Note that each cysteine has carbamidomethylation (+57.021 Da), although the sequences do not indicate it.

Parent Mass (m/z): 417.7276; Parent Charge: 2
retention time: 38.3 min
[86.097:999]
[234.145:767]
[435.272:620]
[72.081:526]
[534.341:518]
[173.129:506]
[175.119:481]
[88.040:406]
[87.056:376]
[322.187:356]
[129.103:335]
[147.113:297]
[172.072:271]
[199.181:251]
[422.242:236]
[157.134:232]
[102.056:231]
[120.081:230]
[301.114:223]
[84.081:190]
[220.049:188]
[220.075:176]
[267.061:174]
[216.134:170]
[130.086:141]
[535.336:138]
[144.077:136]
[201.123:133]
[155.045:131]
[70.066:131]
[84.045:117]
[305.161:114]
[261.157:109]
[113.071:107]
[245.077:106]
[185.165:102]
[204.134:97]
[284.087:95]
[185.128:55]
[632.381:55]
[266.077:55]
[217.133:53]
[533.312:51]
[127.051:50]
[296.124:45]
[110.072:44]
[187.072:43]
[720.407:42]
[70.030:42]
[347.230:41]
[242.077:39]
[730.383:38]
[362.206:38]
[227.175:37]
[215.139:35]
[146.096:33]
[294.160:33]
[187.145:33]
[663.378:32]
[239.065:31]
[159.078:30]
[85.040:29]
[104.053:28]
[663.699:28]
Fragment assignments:
175.119	y1 +R
322.187	y2 +F
435.272	y3 +I
534.341	y4 +V
663.378	y5 +E
720.407	y6 +G
172.072	b2 +NG
301.114	b3 +E
305.161	y2-NH3
155.045	b2-NH3
284.087	b3-NH3
87.056	a1
144.077	a2
159.078	GE-CO internal
187.072	GE internal
72.081	immonium V
84.045	immonium E-H2O
86.097	immonium L/I
102.056	immonium E
120.081	immonium F
Matches: {"NGEVIFR": "almost certain"}
Mods: none
Elemental formula: C37H59N11O11
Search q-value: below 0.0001
Protein: Laminin subunit beta-1 (LanB1, P11046)
Position in protein: 219-225
Order not shown by the fragments: none

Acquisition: The sample derives from Drosophila melanogaster. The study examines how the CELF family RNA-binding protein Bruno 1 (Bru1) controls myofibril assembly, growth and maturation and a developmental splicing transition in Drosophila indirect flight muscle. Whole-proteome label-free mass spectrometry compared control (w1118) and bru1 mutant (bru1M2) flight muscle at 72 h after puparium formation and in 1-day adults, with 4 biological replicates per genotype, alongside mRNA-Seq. Conditions of this sample: material: flight muscle. The proteins were cleaved with trypsin. Measured on Q Exactive HF (HCD).